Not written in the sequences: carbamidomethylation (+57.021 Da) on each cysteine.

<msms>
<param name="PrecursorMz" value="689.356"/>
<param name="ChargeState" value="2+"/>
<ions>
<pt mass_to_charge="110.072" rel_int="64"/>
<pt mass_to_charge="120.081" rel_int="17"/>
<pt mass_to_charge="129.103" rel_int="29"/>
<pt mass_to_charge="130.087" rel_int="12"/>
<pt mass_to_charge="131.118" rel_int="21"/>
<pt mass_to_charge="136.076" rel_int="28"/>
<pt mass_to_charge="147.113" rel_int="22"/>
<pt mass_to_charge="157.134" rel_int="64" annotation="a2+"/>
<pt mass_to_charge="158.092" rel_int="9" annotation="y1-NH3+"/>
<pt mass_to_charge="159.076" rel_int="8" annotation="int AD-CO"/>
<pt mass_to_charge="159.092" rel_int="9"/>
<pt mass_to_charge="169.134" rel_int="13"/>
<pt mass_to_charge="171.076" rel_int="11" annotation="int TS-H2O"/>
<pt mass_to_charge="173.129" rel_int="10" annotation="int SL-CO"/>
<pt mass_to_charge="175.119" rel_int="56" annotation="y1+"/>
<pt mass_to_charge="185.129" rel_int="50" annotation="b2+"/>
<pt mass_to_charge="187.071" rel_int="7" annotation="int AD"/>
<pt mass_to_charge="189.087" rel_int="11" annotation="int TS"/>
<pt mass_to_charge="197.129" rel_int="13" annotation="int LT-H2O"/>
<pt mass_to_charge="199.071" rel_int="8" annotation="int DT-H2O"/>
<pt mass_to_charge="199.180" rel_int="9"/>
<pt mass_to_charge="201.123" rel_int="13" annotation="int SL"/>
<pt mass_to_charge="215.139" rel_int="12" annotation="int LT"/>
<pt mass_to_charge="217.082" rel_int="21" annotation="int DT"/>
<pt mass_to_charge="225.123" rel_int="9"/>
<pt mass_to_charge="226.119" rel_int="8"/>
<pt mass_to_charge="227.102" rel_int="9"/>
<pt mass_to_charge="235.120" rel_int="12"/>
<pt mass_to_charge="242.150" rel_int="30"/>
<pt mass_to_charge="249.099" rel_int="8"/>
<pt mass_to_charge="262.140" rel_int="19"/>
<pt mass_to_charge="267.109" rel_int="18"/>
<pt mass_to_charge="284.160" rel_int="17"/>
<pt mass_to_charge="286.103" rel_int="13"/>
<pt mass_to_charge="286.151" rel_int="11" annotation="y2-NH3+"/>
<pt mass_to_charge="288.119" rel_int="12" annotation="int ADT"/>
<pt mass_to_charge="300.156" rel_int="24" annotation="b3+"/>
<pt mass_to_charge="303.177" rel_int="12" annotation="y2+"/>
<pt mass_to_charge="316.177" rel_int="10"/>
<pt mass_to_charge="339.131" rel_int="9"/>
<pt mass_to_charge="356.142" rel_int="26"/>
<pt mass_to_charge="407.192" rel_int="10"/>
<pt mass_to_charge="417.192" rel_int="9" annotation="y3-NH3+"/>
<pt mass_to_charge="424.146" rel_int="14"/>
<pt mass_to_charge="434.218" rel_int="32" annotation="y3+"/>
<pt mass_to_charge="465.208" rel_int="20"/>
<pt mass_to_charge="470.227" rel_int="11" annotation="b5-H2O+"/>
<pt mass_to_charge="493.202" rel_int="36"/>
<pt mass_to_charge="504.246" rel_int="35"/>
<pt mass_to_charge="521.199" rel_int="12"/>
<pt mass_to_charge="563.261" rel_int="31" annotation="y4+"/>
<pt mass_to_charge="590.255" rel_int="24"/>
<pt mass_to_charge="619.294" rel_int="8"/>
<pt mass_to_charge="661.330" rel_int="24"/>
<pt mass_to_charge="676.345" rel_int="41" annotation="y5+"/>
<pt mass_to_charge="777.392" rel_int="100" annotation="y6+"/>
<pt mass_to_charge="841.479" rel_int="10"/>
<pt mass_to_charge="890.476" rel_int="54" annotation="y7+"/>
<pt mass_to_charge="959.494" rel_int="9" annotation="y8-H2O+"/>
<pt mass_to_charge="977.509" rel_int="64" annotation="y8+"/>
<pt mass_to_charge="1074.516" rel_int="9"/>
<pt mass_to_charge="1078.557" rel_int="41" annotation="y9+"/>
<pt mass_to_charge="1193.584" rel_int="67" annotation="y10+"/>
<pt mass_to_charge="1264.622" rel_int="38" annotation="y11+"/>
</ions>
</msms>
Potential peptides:
* IADTSLTLEMQR (99%)
Formula: C57H100N16O21S
Matched intensity: 58%
Backbone bonds with an ion: 11 of 11
Source protein: Ubiquitin carboxyl-terminal hydrolase (LOC118277891, A0A9R0DZJ9)
Location: 370-381
Protein's organism: Spodoptera frugiperda
Stretches of unproven order: none

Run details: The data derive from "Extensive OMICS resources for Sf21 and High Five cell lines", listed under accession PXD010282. Organisms in this study: Spodoptera frugiperda and Trichoplusia ni. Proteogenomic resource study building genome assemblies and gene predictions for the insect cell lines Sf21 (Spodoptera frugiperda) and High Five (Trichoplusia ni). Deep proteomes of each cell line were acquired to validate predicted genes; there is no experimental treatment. Conditions of this sample: strain: Sf21; material: cells; extract: tryptic peptides, high pH reversed-phase prefractionated; method: MaxQuant Andromeda peak list, HCD FTMS. The peptides result from digestion with trypsin. Note that fragments of known charge are reported as if singly charged.